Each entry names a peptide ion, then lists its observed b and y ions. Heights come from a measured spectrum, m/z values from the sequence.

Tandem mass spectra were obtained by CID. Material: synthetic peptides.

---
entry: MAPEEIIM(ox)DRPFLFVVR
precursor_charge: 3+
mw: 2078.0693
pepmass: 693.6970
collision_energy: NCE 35
x: [650.307,704.892,761.434,825.955,890.477,939.003,974.522]
ab: [10,10,10,10,10,100,10]
ann: ["b(11)++","y(11)++","y(12)++","y(13)++","y(14)++","y(15)++","y(16)++"]

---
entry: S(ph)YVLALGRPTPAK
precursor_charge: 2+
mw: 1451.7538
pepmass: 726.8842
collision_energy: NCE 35
x: [315.203,331.069,416.250,420.259,430.137,455.777,512.319,513.303,519.263,543.221,561.853,569.786,614.259,618.313,643.385,653.831,669.404,839.510,910.547,940.465,1023.631,1122.699,1138.566,1306.656]
ab: [24,3,1,2,43,7,48,25,2,7,45,2,9,2,100,2,86,53,49,19,40,1,7,6]
ann: ["y(3)","b(2)","y(4)","y(8)++","b(3)","y(9)++","y(10)++","y(5)","b(9)++","b(4)","y(11)++","b(10)++","b(5)","b(11)++","y(12)++","b(12)++","y(6)","y(8)","y(9)","b(8)","y(10)","y(11)","b(10)","b(12)"]

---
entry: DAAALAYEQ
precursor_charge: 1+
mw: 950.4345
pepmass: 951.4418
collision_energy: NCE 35
x: [329.146,439.182,442.230,510.219,513.267,623.304,676.330,694.341,765.378,805.373]
ab: [2,3,6,9,31,11,62,10,7,100]
ann: ["b(4)","y(3)","b(5)","y(4)","b(6)","y(5)","b(7)","y(6)","y(7)","b(8)"]

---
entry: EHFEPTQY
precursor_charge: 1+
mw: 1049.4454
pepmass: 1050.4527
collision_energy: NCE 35
x: [310.140,411.187,414.177,508.240,543.220,637.283,640.273,741.320,784.351,869.379,921.410]
ab: [3,4,11,100,42,15,2,7,18,74,9]
ann: ["y(2)","y(3)","b(3)","y(4)","b(4)","y(5)","b(5)","b(6)","y(6)","b(7)","y(7)"]

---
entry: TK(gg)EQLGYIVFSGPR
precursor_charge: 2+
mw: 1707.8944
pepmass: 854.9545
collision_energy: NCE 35
x: [272.172,329.193,344.193,416.225,473.235,563.294,601.294,662.362,714.378,771.400,775.446,804.431,934.463,938.509,995.531,1047.547,1108.615,1146.615,1236.674,1293.684,1365.716,1380.716,1437.737]
ab: [1,5,12,14,12,46,7,43,30,8,36,7,19,19,100,23,35,27,28,11,48,6,1]
ann: ["y(2)","y(3)","b(2)","y(4)","b(3)","y(5)","b(4)","y(6)","b(5)","b(6)","y(7)","y(13)++","b(7)","y(8)","y(9)","b(8)","y(10)","b(9)","y(11)","b(10)","y(12)","b(11)","b(12)"]

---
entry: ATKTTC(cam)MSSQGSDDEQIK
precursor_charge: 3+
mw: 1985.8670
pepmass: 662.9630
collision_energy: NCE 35
x: [260.197,301.187,388.255,397.680,402.235,417.696,441.196,446.206,484.712,503.282,510.236,517.298,548.742,553.752,577.252,597.268,620.768,632.325,678.282,735.795,742.803,747.352,793.327,794.354,800.317,834.384,843.851,864.346,881.386,891.405,907.898,920.888,958.422,968.418,1019.464,1096.476,1106.496,1193.528]
ab: [4,2,4,4,4,3,8,3,9,7,21,11,38,25,15,19,10,15,5,6,17,24,4,20,4,34,9,12,23,100,10,34,2,12,13,9,9,5]
ann: ["y(2)","b(3)","y(3)","b(7)++","b(4)","y(7)++","b(8)++","y(8)++","b(9)++","b(5)","y(9)++","y(4)","b(10)++","y(10)++","b(11)++","y(11)++","b(12)++","y(5)","b(13)++","b(14)++","y(13)++","y(6)","y(14)++","b(7)","b(15)++","y(7)","y(15)++","b(16)++","b(8)","y(8)","y(16)++","b(17)++","y(17)++","b(9)","y(9)","b(10)","y(10)","y(11)"]

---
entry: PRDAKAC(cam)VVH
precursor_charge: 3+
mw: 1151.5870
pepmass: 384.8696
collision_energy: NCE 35
x: [156.077,254.161,255.145,257.626,284.664,293.144,320.182,354.214,357.192,369.188,392.710,400.198,440.225,450.224,499.266,514.244,568.320,585.281,639.357]
ab: [46,8,8,4,14,13,22,15,7,100,65,6,19,28,39,20,21,39,4]
ann: ["y(1)","b(2)","y(2)","y(4)++","b(5)++","y(5)++","b(6)++","y(3)","y(6)++","b(3)","y(7)++","b(7)++","b(4)","y(8)++","b(9)++","y(4)","b(5)","y(5)","b(6)"]

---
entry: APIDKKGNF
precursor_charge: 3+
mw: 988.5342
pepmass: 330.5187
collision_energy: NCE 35
x: [166.086,169.097,282.181,297.174,354.687,397.208,411.229,412.735,459.756]
ab: [7,4,3,45,2,19,23,18,100]
ann: ["y(1)","b(2)","b(3)","y(5)++","y(6)++","b(4)","y(7)++","b(8)++","y(8)++"]

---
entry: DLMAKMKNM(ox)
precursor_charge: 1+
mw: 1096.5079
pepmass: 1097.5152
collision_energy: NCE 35
x: [360.159,408.191,431.196,539.232,559.291,667.327,690.331,738.364,818.426,869.404,932.469,982.488]
ab: [12,7,24,28,21,19,100,24,75,24,74,78]
ann: ["b(3)","y(3)","b(4)","y(4)","b(5)","y(5)","b(6)","y(6)","b(7)","y(7)","b(8)","y(8)"]

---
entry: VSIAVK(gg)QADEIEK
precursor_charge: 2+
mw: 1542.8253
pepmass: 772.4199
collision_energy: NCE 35
x: [276.155,300.192,356.721,371.229,389.239,470.297,518.282,537.775,578.304,587.309,622.828,633.309,634.846,679.370,704.346,712.435,722.886,832.405,840.494,911.531,1026.558,1074.543,1155.600,1173.611,1244.648,1268.684,1357.732,1397.727]
ab: [7,4,3,22,11,11,28,17,3,26,57,33,1,53,42,32,17,67,13,15,22,100,13,39,25,15,1,15]
ann: ["y(2)","b(3)","b(6)++","b(4)","y(3)","b(5)","y(4)","y(8)++","b(10)++","y(9)++","y(10)++","y(5)","b(11)++","y(11)++","y(6)","b(6)","y(12)++","y(7)","b(7)","b(8)","b(9)","y(8)","b(10)","y(9)","y(10)","b(11)","y(11)","b(12)"]

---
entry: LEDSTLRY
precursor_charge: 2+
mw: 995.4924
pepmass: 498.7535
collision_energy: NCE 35
x: [182.081,243.134,338.182,358.161,408.217,442.211,445.193,451.266,546.241,552.314,639.346,659.325,754.373,815.426,883.416]
ab: [8,39,9,12,16,1,3,11,3,9,15,2,100,15,7]
ann: ["y(1)","b(2)","y(2)","b(3)","b(7)++","y(7)++","b(4)","y(3)","b(5)","y(4)","y(5)","b(6)","y(6)","b(7)","y(7)"]

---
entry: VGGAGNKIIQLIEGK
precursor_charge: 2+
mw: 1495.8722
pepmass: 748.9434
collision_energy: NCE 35
x: [214.119,285.156,333.177,342.177,400.747,405.745,446.261,456.220,457.289,469.775,521.337,526.317,559.345,578.358,582.859,584.315,606.869,642.388,647.380,670.898,675.891,687.404,697.399,699.409,800.488,810.483,913.572,938.542,1041.667,1051.626,1155.710,1164.710,1212.731,1283.768,1293.753,1340.790,1350.774]
ab: [1,5,32,5,2,3,30,3,4,5,2,7,46,7,6,46,21,18,5,36,9,65,58,41,90,44,100,24,2,27,21,47,29,1,32,1,5]
ann: ["b(3)","b(4)","y(3)","b(5)","y(7)++","b(9)++","y(4)","b(6)","y(8)++","b(10)++","y(9)++","b(11)++","y(5)","y(10)++","b(12)++","b(7)","y(11)++","y(12)++","b(13)++","y(13)++","b(14)++","y(6)","b(8)","y(14)++","y(7)","b(9)","y(8)","b(10)","y(9)","b(11)","y(10)","b(12)","y(11)","y(12)","b(13)","y(13)","b(14)"]